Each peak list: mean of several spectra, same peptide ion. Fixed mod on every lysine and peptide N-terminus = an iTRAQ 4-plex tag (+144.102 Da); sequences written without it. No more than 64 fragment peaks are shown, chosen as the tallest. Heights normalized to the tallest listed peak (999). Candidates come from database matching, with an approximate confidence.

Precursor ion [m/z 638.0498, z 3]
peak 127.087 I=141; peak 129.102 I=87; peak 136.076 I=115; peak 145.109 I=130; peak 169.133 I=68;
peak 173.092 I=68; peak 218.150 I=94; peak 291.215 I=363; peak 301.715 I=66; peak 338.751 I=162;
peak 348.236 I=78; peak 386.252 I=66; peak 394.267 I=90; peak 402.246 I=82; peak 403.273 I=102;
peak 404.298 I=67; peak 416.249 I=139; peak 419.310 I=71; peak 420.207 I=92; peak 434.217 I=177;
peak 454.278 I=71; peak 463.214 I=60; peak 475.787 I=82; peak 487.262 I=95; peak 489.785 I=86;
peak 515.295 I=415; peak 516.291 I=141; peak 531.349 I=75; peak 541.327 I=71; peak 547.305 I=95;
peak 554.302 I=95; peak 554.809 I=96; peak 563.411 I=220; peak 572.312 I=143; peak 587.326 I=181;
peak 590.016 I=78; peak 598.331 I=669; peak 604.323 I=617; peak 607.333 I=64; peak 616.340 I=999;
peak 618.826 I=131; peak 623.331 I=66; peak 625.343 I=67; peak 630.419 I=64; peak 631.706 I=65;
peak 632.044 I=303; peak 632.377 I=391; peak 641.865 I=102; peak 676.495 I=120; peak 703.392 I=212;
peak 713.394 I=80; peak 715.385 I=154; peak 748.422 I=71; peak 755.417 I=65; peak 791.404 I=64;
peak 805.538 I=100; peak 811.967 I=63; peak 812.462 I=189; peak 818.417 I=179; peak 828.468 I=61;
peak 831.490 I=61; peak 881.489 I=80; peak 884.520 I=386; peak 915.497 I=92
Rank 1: KNVSNFEEIKK 99%
Monoisotopic mass: 1911.1277 Da
Order not shown by the fragments: S4-N5
Fragment assignments: 145.109 (intact tag), 291.215 (y(1)), 338.751 (y(3)++), 394.267 (y(4)-H2O++), 403.273 (y(4)++), 416.249 (b(5)++), 489.785 (b(6)++), 531.349 (b(2)), 541.327 (y(6)++), 554.302 (b(7)++), 554.809 (b(7)++ isotope), 563.411 (y(2)), 618.826 (b(8)++), 630.419 (b(3)), 632.044 (prec-H2O+++), 632.377 (prec-NH3+++), 641.865 (y(8)++), 676.495 (y(3)), 748.422 (y(10)++), 805.538 (y(4)), 831.490 (b(5))

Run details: The sample was prepared from Plasmodium falciparum. Precursor fragmentation: HCD.